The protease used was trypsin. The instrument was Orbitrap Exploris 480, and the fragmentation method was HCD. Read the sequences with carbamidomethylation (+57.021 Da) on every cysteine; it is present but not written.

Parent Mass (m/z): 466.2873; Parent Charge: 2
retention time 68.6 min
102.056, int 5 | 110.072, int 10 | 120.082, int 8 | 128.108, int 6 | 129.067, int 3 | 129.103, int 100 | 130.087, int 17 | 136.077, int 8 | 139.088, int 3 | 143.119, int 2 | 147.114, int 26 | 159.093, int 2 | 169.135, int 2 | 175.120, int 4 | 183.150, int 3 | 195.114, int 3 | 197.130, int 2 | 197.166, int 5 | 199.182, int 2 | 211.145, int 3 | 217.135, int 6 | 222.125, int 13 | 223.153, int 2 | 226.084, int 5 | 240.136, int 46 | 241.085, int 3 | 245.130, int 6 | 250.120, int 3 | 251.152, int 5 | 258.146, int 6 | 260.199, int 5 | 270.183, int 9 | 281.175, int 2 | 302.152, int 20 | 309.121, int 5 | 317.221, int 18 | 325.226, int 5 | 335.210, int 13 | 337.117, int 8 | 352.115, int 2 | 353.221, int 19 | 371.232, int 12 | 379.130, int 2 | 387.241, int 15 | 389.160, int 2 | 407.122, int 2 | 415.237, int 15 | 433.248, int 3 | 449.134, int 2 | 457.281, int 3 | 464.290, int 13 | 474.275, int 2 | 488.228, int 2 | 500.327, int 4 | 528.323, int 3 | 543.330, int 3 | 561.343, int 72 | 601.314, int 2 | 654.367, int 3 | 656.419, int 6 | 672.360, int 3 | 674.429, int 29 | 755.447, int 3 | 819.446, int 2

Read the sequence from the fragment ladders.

With a charge of 2+, the precursor at m/z 466.2873 amounts to 930.560 Da as a neutral molecule.

y ladder from the C-terminus, baseline water + proton = 19.018:
y1 147.114: +128.096 = K
y2 260.199: +113.085 = L/I
y3 317.221: +57.022 = G
y4 464.290: +147.069 = F
y5 561.343: +97.053 = P
y6 674.429: +113.086 = L/I
How far from the last y ion to MH+? 257.14 = a gap (could be E + K, or R + T, in either order)

b series (read from the N-terminus; start 1.007, a proton):
b2 258.146: +257.139 = a gap (could be E + K, or R + T, in either order)
b3 371.232: +113.086 = L/I

Together the steps give <gap 257.139>LPFGLK, with each open stretch written as its mass. L = Leu or Ile.

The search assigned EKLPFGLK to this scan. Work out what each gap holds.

EK accounts for the 257.139 gap (calc. 257.138).
The peptide's calculated mass is 930.554 Da.

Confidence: 0.99
Peak annotations:
147.11	y1
260.20	y2
317.22	y3
464.29	y4
561.34	y5
281.18	y5(2+)
674.43	y6
258.15	b2
371.23	b3
129.10	y1-H2O
130.09	y1-NH3
240.14	b2-H2O
353.22	b3-H2O
654.37	b6-H2O
102.06	a1
457.28	prec-H2O(2+)
183.15	int LP-CO
211.15	int LP
217.14	int PF-CO
245.13	int PF
302.15	int PFG
415.24	int LPFG
120.08	Imm-F